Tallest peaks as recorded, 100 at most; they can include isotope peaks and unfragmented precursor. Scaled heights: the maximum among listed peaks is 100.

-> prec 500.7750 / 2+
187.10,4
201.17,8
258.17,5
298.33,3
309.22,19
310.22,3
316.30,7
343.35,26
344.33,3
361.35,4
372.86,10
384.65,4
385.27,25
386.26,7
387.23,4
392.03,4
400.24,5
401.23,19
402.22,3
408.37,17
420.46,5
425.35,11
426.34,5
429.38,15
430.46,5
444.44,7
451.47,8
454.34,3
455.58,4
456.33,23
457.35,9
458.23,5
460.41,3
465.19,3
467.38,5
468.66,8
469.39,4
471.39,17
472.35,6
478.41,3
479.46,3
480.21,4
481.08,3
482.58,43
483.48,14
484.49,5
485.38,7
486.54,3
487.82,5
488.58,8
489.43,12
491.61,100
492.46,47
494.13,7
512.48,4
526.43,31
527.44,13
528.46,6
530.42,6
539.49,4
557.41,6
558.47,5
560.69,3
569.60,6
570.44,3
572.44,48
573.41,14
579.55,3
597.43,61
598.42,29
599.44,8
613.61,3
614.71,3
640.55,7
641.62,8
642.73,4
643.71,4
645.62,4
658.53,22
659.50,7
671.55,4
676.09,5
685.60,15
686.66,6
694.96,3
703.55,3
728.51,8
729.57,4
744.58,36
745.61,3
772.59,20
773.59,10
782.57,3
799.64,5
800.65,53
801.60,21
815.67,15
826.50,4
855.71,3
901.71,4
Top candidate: VTDITQPAR
How sure: 0.99
PTMs: none
Elemental formula: C42H73N13O15
Calculated mass: 999.5349 Da
Matched intensity: 35%
Backbone bonds with an ion: 6 of 8
From protein: dihydropyrimidine dehydrogenase (NADP(+)) (SELMODRAFT_80950, D8QYS2)
Protein positions: 218-226
Organism: Selaginella moellendorffii
Interpreted peaks:
m/z 491.61: prec-H2O^2
m/z 800.65: y7
m/z 572.44: y5
m/z 343.35: y3
m/z 658.53: b6
m/z 801.60: y7+i
m/z 471.39: y4
m/z 429.38: b4
m/z 685.60: y6
m/z 573.41: y5+i
m/z 201.17: b2
m/z 640.55: b6-H2O
m/z 316.30: b3
m/z 659.50: b6+i
m/z 530.42: b5
m/z 472.35: y4+i
m/z 686.66: y6+i
m/z 430.46: b4+i
m/z 512.48: b5-H2O
m/z 826.50: b8
m/z 782.57: y7-H2O
m/z 454.34: y4-NH3
m/z 298.33: b3-H2O

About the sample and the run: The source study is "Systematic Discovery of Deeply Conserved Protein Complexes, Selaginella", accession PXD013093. The specimen is from Selaginella moellendorffii. The sample: run type: fraction series; material: green tissue; extract: native protein extract, size exclusion chromatography; fraction: SEC fraction 23. Proteins were cut into peptides with trypsin. Instrument: Orbitrap Fusion Lumos. The fragment scans are low resolution (about ±0.5 m/z).